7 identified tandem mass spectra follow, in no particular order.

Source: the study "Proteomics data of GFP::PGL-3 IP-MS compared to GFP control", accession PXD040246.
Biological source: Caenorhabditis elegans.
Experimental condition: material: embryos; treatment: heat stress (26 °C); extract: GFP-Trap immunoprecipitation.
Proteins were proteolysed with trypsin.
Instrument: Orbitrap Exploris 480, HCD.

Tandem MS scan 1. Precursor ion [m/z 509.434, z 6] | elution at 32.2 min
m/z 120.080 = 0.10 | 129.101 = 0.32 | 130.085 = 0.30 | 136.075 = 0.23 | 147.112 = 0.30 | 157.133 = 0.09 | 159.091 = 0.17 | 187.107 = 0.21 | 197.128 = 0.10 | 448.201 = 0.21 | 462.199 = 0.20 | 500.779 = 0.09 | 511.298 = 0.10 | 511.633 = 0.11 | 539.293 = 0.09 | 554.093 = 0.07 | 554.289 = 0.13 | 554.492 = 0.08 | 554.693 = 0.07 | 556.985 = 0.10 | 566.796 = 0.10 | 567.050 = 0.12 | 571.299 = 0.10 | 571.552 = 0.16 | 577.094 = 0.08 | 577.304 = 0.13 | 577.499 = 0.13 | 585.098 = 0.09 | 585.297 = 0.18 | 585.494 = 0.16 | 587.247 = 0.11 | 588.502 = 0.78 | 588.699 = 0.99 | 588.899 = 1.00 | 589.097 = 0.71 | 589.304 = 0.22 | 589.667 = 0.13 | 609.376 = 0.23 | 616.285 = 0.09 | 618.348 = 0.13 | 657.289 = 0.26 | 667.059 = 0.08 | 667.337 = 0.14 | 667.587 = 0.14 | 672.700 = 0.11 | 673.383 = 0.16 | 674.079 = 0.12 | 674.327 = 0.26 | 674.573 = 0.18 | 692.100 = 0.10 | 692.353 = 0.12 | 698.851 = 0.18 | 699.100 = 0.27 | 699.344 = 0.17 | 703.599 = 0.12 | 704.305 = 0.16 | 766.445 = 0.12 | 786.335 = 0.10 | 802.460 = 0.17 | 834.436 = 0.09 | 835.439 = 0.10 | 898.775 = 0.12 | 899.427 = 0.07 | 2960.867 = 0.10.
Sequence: IGDVNRDEHYSPHWQHLQQLRPVVK
Certainty: 90%
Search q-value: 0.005 | Protein match: Tyramine beta-hydroxylase (tbh-1, Q9XTQ6) | Residues the ladder does not order: I1-E8, S11-P12, W14-Q15, H16-V24
Interpreted peaks:
y1-18	129.101
y1-17	130.085
Y immonium	136.075
y1	147.112
W immonium	159.091
y12^3	511.298
y12^3+i	511.633
y13^3	556.985
y10^2	609.376
y15^3	618.348
y16^3	672.700
y12^2	766.445
b8	899.427

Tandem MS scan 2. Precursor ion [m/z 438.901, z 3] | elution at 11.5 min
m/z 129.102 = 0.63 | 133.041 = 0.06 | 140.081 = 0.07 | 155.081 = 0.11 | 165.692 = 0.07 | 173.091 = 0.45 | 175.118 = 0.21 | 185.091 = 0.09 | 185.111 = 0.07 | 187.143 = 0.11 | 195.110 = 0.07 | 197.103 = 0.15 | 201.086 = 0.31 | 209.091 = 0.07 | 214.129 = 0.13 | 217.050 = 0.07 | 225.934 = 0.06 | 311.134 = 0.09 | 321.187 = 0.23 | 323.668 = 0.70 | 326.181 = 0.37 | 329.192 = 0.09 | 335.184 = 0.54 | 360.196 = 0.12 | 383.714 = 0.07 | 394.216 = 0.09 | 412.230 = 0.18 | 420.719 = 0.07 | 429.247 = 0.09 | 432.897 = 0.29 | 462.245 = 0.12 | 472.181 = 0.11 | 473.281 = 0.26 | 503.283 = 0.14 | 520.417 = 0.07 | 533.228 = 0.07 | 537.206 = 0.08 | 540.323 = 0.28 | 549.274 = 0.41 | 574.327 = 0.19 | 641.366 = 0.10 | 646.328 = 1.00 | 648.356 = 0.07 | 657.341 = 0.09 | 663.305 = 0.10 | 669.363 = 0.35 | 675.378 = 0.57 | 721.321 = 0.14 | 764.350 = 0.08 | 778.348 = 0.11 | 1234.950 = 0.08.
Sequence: GRPTKEPSTWR
Certainty: 99%
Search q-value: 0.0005 | Protein match: RRM domain-containing protein (grld-1, H2KYB8) | Residues the ladder does not order: G1-R2, P3-T4, T9-W10
Interpreted peaks:
y1	175.118
internal PS	185.091
b2-17	197.103
b2	214.129
y5^2	323.668
b6-18^2	326.181
b6^2	335.184
b7^2	383.714
b4-18	394.216
b4	412.230
precursor-18^3	432.897
y3	462.245
b5	540.323
y4	549.274
a6	641.366
y5	646.328
b6	669.363

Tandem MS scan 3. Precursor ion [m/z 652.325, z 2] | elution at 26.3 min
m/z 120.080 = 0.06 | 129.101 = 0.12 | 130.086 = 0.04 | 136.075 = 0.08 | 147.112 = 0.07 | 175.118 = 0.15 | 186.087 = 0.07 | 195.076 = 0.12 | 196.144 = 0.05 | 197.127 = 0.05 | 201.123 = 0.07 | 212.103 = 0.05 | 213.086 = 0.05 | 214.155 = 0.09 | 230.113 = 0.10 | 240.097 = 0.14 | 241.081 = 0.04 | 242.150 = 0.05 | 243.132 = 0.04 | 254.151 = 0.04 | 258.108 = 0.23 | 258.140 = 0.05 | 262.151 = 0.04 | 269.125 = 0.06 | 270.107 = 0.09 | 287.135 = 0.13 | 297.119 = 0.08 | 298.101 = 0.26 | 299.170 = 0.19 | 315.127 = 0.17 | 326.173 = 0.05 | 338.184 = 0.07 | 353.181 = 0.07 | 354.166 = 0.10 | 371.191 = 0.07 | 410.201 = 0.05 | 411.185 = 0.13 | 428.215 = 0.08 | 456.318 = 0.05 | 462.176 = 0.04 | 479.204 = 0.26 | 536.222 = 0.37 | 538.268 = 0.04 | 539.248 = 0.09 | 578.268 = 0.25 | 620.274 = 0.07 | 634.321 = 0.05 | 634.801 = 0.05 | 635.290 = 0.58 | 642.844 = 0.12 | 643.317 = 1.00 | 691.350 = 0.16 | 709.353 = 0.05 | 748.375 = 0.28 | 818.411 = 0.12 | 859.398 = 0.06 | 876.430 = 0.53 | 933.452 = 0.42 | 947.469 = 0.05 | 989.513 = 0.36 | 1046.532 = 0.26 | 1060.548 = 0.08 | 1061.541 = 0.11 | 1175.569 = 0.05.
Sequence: GALGELM[Oxidation]NPETR
Certainty: 90%
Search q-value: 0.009 | Protein match: Mitochondrial import inner membrane translocase subunit TIM23 (timm-23, Q9XVQ2) | Residues the ladder does not order: G1-A2, L6-T11
Interpreted peaks:
y1	175.118
a3	214.155
b3	242.150
b4	299.170
internal ALGE	371.191
b5-18	410.201
b5	428.215
precursor-18^2	643.317
y7-17	859.398
y7	876.430
y10	1175.569

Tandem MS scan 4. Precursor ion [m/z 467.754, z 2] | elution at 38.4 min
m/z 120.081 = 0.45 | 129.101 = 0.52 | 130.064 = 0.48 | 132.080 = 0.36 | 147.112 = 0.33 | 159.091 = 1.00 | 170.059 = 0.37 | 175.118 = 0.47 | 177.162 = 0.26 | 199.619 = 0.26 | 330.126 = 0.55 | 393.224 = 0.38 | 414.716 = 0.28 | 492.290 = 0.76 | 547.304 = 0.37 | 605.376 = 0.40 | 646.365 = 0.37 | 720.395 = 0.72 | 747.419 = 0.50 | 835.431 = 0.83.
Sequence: VDDLVAFR
Certainty: 99%
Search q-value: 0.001 | Protein match: Zc3h12a-like Ribonuclease NYN domain-containing protein (nyn-1, O18125) | Residues the ladder does not order: A6-F7
Interpreted peaks:
F immonium	120.081
y1	175.118
b3	330.126
y3	393.224
y4	492.290
y5	605.376
y6	720.395
y7	835.431

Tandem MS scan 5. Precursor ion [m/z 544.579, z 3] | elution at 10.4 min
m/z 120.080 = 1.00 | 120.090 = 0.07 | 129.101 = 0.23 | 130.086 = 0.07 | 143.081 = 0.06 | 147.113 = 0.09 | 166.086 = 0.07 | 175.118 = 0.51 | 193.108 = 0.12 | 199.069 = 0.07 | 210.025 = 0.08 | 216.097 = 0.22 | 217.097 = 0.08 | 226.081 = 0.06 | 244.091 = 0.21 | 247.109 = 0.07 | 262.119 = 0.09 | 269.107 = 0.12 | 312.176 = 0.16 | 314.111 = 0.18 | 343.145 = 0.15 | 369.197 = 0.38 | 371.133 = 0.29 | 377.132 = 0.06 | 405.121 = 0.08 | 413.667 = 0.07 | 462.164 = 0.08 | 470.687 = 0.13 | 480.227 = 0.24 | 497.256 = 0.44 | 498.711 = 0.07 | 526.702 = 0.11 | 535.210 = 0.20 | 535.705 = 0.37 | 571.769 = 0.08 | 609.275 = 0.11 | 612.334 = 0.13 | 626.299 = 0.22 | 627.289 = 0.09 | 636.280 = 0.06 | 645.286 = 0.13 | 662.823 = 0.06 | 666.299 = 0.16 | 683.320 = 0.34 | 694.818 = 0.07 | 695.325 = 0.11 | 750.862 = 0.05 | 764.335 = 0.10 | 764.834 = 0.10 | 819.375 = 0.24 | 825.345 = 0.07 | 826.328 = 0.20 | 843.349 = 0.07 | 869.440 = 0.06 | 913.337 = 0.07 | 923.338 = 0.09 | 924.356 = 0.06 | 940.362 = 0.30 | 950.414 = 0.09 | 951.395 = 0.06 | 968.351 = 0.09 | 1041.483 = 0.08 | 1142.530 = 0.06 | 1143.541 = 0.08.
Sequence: NEVM[Oxidation]TGDQESSYKK
Certainty: 90%
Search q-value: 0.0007 | Residues the ladder does not order: N1-E2, G6-D7, Q8-E9, S10-K13
Interpreted peaks:
y1-18	129.101
y1-17	130.086
y1	147.113
a2	216.097
b2-18	226.081
b2	244.091
y10^2	571.769
y5	612.334
y11-18^2	636.280
y11^2	645.286
y12-64^2	662.823
y12^2	694.818
y12^2+i	695.325
y7	869.440
y9	1041.483
y10	1142.530
y10+i	1143.541

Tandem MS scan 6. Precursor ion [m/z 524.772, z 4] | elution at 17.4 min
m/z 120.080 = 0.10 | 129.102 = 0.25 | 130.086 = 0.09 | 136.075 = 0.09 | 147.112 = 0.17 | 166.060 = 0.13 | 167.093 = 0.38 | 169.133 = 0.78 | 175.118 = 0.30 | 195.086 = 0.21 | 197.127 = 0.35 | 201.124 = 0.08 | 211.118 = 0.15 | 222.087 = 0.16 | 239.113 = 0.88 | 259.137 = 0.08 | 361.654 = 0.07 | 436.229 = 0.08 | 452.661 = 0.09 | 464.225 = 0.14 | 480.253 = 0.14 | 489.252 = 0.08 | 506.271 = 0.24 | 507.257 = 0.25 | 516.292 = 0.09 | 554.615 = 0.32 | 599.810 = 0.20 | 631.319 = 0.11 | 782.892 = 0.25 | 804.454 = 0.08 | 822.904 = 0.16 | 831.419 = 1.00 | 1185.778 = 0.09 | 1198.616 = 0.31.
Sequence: THPVPSAAHPNDKIDNNLR
Certainty: 90%
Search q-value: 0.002 | Protein match: Neuroglian (sax-7, Q53U87) | Residues the ladder does not order: T1-H2, P3-V4, S6-H9, P10-I14, N16-L18
Interpreted peaks:
internal PV-28	169.133
y1	175.118
internal PV	197.127
a2	211.118
b2	239.113
internal PSAAH	464.225
b14^3	489.252
y4	516.292
y15^3	554.615
y10^2	599.810
y5	631.319
y14^2	782.892
y15-17^2	822.904
y15^2	831.419
y10	1198.616

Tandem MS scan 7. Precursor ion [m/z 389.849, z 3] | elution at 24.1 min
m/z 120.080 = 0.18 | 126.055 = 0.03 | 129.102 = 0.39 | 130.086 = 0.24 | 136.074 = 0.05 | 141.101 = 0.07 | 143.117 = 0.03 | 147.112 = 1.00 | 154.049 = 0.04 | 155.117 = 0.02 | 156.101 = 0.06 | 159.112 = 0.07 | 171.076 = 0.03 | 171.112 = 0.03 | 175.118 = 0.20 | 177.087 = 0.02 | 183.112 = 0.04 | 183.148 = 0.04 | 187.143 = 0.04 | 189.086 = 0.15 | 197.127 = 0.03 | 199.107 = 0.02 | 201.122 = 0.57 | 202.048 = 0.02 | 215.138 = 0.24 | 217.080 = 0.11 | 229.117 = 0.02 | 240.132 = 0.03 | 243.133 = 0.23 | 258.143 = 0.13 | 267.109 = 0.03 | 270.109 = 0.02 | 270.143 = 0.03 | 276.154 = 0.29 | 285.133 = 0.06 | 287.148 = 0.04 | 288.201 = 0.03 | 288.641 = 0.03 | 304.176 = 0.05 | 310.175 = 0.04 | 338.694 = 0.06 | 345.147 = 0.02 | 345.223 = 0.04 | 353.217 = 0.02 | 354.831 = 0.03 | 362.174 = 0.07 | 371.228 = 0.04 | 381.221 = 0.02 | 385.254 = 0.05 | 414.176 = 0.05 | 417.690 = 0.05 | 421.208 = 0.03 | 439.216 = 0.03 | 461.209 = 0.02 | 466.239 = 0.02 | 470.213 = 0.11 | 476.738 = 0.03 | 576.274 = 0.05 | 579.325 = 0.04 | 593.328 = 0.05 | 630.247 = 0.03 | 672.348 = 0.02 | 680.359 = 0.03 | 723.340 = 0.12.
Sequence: DISEFHEYK
Certainty: 99%
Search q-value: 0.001 | Protein match: Ribosome-binding protein 1 (tcc-1, Q9GRZ9) | Residues the ladder does not order: D1-I2, S3-E4
Interpreted peaks:
F immonium	120.080
y1-18	129.102
y1-17	130.086
Y immonium	136.074
y1	147.112
internal SE-28	189.086
a2	201.122
internal SE	217.080
b2	229.117
internal HE	267.109
internal FH	285.133
y4^2	288.641
y2	310.175
y5^2	362.174
internal EFH	414.176
y6-18^2	417.690
y3-18	421.208
y3	439.216
y7-18^2	461.209
y7^2	470.213
y4	576.274
y5	723.340